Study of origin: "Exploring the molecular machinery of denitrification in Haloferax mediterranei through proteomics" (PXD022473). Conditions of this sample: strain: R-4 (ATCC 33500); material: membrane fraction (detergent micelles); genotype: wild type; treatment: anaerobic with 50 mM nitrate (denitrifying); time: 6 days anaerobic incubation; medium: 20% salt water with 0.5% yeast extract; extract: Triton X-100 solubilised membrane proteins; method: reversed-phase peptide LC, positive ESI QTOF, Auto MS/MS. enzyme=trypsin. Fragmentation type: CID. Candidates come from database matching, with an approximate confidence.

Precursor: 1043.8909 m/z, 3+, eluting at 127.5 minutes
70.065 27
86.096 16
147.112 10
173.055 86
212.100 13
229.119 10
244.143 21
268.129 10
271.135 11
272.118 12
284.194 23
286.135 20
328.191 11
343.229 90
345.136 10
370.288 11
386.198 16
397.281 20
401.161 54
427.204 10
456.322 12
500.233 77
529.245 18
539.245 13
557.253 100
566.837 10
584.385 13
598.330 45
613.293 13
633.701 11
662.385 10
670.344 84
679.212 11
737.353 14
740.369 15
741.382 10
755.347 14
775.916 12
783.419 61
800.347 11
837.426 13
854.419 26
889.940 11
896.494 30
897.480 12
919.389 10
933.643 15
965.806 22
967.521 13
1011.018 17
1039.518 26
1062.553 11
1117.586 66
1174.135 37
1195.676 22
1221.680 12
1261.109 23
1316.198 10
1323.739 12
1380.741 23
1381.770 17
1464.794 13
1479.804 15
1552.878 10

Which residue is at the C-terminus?
It is lysine (K).

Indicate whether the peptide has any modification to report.
Yes, the peptide has carbamylation on the N-terminus.

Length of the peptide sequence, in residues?
It contains 30 residues.

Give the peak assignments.
70.065 (imm P); 86.096 (imm L/I); 147.112 (y(1)); 173.055 (b(1)); 229.119 (int LD); 268.129 (b(2)-H2O); 284.194 (int GIL); 286.135 (b(2)); 343.229 (y(3)); 397.281 (int GILL); 401.161 (b(3)); 456.322 (y(4)); 500.233 (b(4)); 539.245 (b(5)-H2O); 557.253 (b(5)); 584.385 (y(5)); 662.385 (y(12)++); 670.344 (b(6)); 783.419 (b(7)); 896.494 (b(8)); 1117.586 (y(22)++); 1174.135 (y(23)++); 1195.676 (y(11)); 1221.680 (y(24)-H2O++); 1323.739 (y(12)); 1380.741 (y(13)); 1479.804 (y(14))

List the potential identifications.
- [Carbamyl]-ELDVGILLPETGDLAAVGQPMIQAAQIPVK - probable, 90%

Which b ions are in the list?
b1, b2, b3, b4, b5, b6, b7 and b8.